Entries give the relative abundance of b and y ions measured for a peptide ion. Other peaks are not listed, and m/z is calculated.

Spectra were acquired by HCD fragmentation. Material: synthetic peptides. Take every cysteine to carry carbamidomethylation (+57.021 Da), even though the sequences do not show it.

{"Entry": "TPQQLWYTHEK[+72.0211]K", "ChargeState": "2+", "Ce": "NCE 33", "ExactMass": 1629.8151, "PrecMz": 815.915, "peak_list": [[1063.521,100,"y7"],[347.229,79,"y2"],[877.441,62,"y6"],[1176.605,59,"y8"],[455.225,50,"b4"],[714.378,50,"y5"],[613.330,46,"y4"],[476.271,36,"y3"],[1304.663,32,"y9"],[765.391,29,"y11^2"],[147.113,25,"y1"],[199.108,22,"b2"],[568.309,21,"b5"],[327.166,15,"b3"],[1432.722,13,"y10"],[1284.601,10,"b10"]]}

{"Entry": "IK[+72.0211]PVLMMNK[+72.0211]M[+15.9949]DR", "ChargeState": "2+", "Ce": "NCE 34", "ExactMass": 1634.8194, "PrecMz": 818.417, "peak_list": [[1322.627,100,"y10"],[314.207,65,"b2"],[1126.505,40,"y8"],[1013.421,37,"y7"],[175.119,34,"y1"],[882.381,21,"y6"],[751.340,14,"y5"],[1225.574,11,"y9"],[661.817,11,"y10^2"],[637.297,5,"y4"],[510.329,5,"b4"],[437.181,4,"y3"],[761.875,4,"y11^2"],[290.146,3,"y2"],[507.214,3,"y7^2"],[411.260,2,"b3"]]}

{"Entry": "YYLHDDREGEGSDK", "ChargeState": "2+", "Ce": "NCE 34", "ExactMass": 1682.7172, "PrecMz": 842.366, "peak_list": [[1107.455,100,"y10"],[679.303,92,"y12^2"],[622.761,91,"y11^2"],[1244.514,82,"y11"],[327.134,82,"b2"],[992.428,65,"y9"],[1357.598,46,"y12"],[406.193,41,"y4"],[877.401,37,"y8"],[760.834,36,"y13^2"],[769.313,28,"b13^2"],[147.113,24,"y1"],[1278.539,23,"b10"],[262.140,23,"y2"],[349.172,14,"y3"],[692.304,14,"b5"],[1537.619,13,"b13"],[592.257,12,"y6"],[577.277,12,"b4"],[1335.560,8,"b11"],[496.718,7,"y9^2"],[721.300,6,"y7"],[535.236,6,"y5"],[807.331,6,"b6"],[440.218,5,"b3"],[554.231,5,"y10^2"]]}

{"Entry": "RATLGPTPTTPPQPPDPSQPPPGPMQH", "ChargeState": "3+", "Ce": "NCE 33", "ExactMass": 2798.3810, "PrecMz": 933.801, "peak_list": [[860.408,100,"y8"],[1318.711,80,"b13"],[996.547,57,"b10"],[741.346,55,"y14^2"],[763.356,39,"y7"],[666.303,31,"y6"],[697.399,23,"b7"],[156.077,22,"y1"],[1172.552,20,"y11"],[1481.684,17,"y14"],[902.428,17,"y17^2"],[430.708,11,"y8^2"],[895.500,8,"b9"],[512.229,8,"y4"],[1384.631,7,"y13"],[1627.844,7,"b16"],[382.181,7,"y7^2"],[284.135,5,"y2"],[442.277,5,"b4"],[499.299,3,"b5"],[1075.499,3,"y10"],[569.250,3,"y5"],[1287.579,3,"y12"],[1102.526,3,"y21^2"],[708.386,2,"b14^2"],[415.176,2,"y3"],[692.819,2,"y13^2"],[659.859,2,"b13^2"]]}